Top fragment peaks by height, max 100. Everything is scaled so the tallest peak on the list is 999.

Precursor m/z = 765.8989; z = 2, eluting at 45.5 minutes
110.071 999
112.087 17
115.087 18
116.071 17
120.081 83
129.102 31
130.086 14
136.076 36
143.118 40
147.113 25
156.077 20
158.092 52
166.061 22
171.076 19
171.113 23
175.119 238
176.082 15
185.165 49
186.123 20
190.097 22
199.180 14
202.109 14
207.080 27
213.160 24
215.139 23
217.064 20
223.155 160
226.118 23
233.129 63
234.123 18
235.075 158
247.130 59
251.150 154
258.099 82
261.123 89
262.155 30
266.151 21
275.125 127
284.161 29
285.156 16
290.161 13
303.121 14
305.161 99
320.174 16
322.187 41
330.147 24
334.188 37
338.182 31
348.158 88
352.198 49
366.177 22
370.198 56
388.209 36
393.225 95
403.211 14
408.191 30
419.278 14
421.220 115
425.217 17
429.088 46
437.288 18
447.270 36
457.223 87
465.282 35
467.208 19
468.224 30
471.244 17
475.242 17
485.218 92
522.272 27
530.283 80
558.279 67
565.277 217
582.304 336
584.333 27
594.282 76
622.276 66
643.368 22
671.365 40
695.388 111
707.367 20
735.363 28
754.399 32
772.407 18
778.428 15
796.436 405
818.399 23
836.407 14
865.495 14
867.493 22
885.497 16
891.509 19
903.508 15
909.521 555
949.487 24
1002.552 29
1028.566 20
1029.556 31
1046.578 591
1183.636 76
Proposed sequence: M(+15.99)SLHHLTIPYFR
P(correct): 99%
Molecular formula: C71H107N19O17S
Theoretical neutral mass: 1529.7813 Da
Error: +1.3 ppm
Intensity explained: 83%
Measured neutral mass: 1529.783 Da
Stretches of unproven order: M1-S2, P9-Y10
Fragment annotation:
175.12	y(1)
322.19	y(2)
582.30	y(4)
695.39	y(5)
796.44	y(6)
909.52	y(7)
1046.58	y(8)
1183.64	y(9)
235.08	b(2)
348.16	b(3)
485.22	b(4)
622.28	b(5)
735.36	b(6)
836.41	b(7)
949.49	b(8)
158.09	y(1)-NH3
305.16	y(2)-NH3
468.22	y(3)-NH3
565.28	y(4)-NH3
778.43	y(6)-H2O
891.51	y(7)-H2O
1028.57	y(8)-H2O
1029.56	y(8)-NH3
171.08	b(2)-CH4SO
217.06	b(2)-H2O
284.16	b(3)-CH4SO
330.15	b(3)-H2O
421.22	b(4)-CH4SO
467.21	b(4)-H2O
558.28	b(5)-CH4SO
671.37	b(6)-CH4SO
772.41	b(7)-CH4SO
818.40	b(7)-H2O
885.50	b(8)-CH4SO
207.08	a(2)
457.22	a(4)
594.28	a(5)
707.37	a(6)
215.14	int(LT)
223.16	int(LH-CO)
233.13	int(PY-CO)
247.13	int(HH-CO)
251.15	int(LH)
261.12	int(PY)
275.13	int(HH)
320.17	int(SLH-H2O)
334.19	int(HLT-H2O)
338.18	int(SLH)
352.20	int(HLT)
388.21	int(LHH)
408.19	int(PYF)
465.28	int(HLTI)
475.24	int(SLHH)
110.07	immonium H
112.09	immonium R-NH3
120.08	immonium F
136.08	immonium Y

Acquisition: The biological source of the sample is Homo sapiens. The sample: clinical group: histologically normal; time: adult; material: monocytes; extract: SDS-PAGE gel protein fractionation; method: gel fractionation, LTQ Orbitrap Velos; fraction: 27. Fragmentation type: HCD.